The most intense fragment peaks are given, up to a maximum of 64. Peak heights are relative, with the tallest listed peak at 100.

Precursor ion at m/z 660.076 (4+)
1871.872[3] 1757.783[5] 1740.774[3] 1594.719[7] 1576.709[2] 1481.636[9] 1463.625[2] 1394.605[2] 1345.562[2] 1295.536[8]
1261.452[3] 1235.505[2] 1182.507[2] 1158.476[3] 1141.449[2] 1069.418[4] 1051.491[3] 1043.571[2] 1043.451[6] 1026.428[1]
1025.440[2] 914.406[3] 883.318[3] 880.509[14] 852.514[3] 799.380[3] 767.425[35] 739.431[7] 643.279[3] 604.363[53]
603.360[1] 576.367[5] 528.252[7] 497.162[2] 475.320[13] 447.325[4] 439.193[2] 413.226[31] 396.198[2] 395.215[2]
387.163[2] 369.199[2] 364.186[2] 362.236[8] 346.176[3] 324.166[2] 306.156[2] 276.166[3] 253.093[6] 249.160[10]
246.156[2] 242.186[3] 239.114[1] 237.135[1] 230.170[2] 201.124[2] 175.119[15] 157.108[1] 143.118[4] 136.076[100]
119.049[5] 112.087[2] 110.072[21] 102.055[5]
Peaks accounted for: y1 (175.12) | y2 (276.17) | y3 (413.23) | y4 (528.25) | y5 (643.28) | y6 (799.38) | y7 (914.41) | y8 (1043.45) | y9 (1158.48) | y10 (1295.54) | y11 (1394.61) | y12 (1481.64) | y13 (1594.72) | y14 (1757.78) | b1 (362.24) | b2 (475.32) | b3 (604.36) | b4 (767.43) | b5 (880.51) | b6 (1043.57) | y1-H2O (157.11) | y3-H2O (395.22) | y3-NH3 (396.20) | y8-H2O (1025.44) | y8-NH3 (1026.43) | y9-NH3 (1141.45) | y12-H2O (1463.63) | y13-H2O (1576.71) | a2 (447.33) | a3 (576.37) | a4 (739.43) | a5 (852.51) | LS internal (201.12) | VH internal (237.14) | HT internal (239.11) | HD internal (253.09) | SVH-H2O internal (306.16) | SVH internal (324.17) | YLS-H2O internal (346.18) | YLS internal (364.19) | DRD internal (387.16) | SVHD internal (439.19) | HDED internal (497.16) | immonium E (102.06) | immonium H (110.07) | immonium R-NH3 (112.09) | immonium Y (136.08)
Assignment: [TMTpro]-GLEYLYLSVHDEDRDDHTR
Match confidence: 0.99
Could also be: none
Mods: a TMTpro tag on the N-terminus | Elemental formula: C108[13C]7H174N30[15N]2O39 | Bond coverage: 18 of 18 | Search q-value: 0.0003 | From protein: Cytoplasmic dynein 1 light intermediate chain 2 (DYNC1LI2, O43237) | Location: 85-103 | Order taken from the database: none

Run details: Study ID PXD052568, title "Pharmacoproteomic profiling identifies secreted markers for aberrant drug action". The biological source of the sample is Homo sapiens. Conditions of this sample: strain: HepaRG. Enzyme: trypsin.